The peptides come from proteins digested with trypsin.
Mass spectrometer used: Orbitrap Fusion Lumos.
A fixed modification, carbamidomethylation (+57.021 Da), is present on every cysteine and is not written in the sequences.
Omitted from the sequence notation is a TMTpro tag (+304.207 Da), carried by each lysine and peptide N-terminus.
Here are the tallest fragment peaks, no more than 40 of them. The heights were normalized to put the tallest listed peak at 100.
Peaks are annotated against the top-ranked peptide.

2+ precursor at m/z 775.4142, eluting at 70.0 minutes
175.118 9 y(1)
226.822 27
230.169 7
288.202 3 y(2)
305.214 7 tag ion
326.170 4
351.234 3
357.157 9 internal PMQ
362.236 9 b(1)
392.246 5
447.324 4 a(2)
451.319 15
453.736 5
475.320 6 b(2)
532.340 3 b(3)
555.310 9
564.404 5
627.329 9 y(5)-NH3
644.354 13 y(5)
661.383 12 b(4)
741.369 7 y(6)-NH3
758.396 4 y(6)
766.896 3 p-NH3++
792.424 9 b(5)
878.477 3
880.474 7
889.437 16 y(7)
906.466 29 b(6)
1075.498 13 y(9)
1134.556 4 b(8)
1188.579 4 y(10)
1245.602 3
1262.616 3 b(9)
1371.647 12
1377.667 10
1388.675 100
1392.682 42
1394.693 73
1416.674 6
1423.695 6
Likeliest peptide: GLGEMNPMQLR
Posterior probability: 0.99
Formula: C59[13C]7H113N17[15N]2O19S2 | Calculated monoisotopic mass: 1548.8077 Da | Explained intensity: 34% | Bonds covered: 9 of 10